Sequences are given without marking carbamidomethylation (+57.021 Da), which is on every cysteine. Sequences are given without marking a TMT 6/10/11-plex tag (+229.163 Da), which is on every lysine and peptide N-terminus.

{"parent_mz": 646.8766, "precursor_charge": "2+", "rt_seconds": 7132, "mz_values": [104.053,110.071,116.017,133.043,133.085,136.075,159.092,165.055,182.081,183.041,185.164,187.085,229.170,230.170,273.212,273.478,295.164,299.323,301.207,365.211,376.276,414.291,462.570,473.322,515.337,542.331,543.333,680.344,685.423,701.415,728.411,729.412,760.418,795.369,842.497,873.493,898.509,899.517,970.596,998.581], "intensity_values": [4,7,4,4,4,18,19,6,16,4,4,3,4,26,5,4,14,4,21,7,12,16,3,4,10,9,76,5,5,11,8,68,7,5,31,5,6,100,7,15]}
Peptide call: ALEWLGVIY, probability 0.99
Molecular formula: C61[13C]4H98N11[15N]O15
Calculated monoisotopic mass: 1291.7379 Da
Mass error: +0.6 ppm
Bonds covered: 8 of 8
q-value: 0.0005
Cleavage: one end was not made by the enzyme
Peaks accounted for:
* 182.081 = y1
* 295.164 = y2
* 301.207 = b1
* 414.291 = b2
* 543.333 = b3
* 729.412 = b4
* 842.497 = b5
* 899.517 = b6
* 998.581 = b7
* 273.212 = a1
* 515.337 = a3
* 701.415 = a4
* 970.596 = a7
* 136.075 = imm(Y)
* 159.092 = imm(W)
* 230.170 = cleaved tag

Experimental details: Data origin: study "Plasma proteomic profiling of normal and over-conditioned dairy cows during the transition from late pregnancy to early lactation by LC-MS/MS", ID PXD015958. Organism: Bos taurus. Recorded for this sample: strain: Holstein; material: blood plasma. Enzyme used for proteolysis: trypsin. The data come from Q Exactive Plus.